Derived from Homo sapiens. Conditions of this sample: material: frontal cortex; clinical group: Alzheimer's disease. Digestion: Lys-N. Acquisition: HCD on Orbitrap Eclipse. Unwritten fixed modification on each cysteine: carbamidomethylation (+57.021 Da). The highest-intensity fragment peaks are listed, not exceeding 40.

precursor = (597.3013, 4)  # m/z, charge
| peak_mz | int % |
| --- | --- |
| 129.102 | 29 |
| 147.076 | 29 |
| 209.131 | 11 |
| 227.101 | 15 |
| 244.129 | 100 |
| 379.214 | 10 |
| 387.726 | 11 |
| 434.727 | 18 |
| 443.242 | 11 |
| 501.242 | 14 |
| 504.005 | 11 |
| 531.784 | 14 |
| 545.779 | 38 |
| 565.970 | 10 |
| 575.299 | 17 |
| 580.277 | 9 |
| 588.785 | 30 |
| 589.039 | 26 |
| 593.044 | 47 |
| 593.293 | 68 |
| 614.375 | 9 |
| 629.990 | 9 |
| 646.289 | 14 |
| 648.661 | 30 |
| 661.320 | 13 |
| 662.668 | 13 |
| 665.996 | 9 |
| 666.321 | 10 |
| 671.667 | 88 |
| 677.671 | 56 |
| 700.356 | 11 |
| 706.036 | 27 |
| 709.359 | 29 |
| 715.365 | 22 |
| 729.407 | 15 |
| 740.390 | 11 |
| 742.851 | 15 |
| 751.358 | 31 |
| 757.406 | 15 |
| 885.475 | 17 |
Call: KERITEQPLKEEEDEDRKN
Estimated probability: 0.90
Mods: none; Formula: C98H164N30O39; Calculated monoisotopic mass: 2385.1772 Da; Precursor mass error: -0.5 ppm; Explained intensity: 39%; Protein: Ermin (ERMN, Q8TAM6); Protein positions: 131-149; Measured neutral mass: 2385.176 Da; Order not fixed by the main ion series: K1-E6, P8-L9, K10-D14, E15-D16, R17-N19
Fragment annotation:
- 209.131: y3 2+
- 661.320: y5
- 646.289: y10 2+
- 751.358: y12 2+
- 501.242: y12 3+
- 379.214: b6 2+
- 885.475: b7
- 443.242: b7 2+
- 244.129: y2-NH3
- 742.851: y12-NH3 2+
- 740.390: b6-NH3
- 434.727: b7-NH3 2+
- 593.044: prec-NH3 4+
- 593.293: prec-NH3 4+ isotope